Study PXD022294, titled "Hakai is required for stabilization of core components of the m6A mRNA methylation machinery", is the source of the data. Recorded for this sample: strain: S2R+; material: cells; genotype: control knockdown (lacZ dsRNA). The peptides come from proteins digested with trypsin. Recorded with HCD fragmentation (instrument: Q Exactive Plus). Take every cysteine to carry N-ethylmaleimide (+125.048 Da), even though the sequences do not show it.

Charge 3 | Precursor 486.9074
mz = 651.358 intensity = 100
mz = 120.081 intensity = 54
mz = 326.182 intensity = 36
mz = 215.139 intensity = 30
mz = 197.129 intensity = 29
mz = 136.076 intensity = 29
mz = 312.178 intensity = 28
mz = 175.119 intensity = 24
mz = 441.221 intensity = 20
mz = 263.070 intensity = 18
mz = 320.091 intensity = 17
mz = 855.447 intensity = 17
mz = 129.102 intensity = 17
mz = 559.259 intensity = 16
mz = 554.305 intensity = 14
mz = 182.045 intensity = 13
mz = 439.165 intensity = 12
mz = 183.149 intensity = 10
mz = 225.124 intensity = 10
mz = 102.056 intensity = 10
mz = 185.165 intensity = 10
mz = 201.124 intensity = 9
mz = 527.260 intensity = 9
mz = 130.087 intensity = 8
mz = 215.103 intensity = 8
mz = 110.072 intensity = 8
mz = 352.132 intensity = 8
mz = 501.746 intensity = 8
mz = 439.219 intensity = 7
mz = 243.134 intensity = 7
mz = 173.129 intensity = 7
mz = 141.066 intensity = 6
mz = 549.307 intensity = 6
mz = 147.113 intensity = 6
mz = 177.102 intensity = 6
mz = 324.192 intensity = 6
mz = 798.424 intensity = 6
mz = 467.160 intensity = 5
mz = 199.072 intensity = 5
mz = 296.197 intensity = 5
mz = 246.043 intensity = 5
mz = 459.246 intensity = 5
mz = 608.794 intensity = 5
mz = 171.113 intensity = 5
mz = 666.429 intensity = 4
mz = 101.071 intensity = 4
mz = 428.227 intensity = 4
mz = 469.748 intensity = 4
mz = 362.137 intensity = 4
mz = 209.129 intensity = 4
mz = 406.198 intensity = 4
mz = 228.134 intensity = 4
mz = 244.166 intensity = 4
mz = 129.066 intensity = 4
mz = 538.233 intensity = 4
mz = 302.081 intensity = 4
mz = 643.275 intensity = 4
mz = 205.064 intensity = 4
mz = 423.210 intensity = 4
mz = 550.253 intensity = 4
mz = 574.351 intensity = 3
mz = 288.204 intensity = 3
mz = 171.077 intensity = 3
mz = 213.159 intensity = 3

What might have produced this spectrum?
ELVDM[+15.9949]GFPIEHR, 99%

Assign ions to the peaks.
651.358  y5
120.081  imm F
326.182  y5 2+
215.139  a2
312.178  y2
175.119  y1
441.221  y3
263.070  internal DM[+15.9949]
320.091  internal DM[+15.9949]G
855.447  y7
559.259  y9 2+
554.305  y4
225.124  b2-H2O
102.056  a1
185.165  internal LV-CO
527.260  y9-CH4SO 2+
215.103  internal VD
110.072  imm H
352.132  internal M[+15.9949]GF
501.746  y8 2+
439.219  b4-H2O
243.134  b2
324.192  b3-H2O
798.424  y6
467.160  internal DM[+15.9949]GF
608.794  y10 2+
428.227  y7 2+
469.748  y8-CH4SO 2+
362.137  internal VDM[+15.9949]
406.198  y10 3+
643.275  b6-H2O
205.064  internal M[+15.9949]G
423.210  y3-H2O
550.253  y9-H2O 2+
213.159  internal LV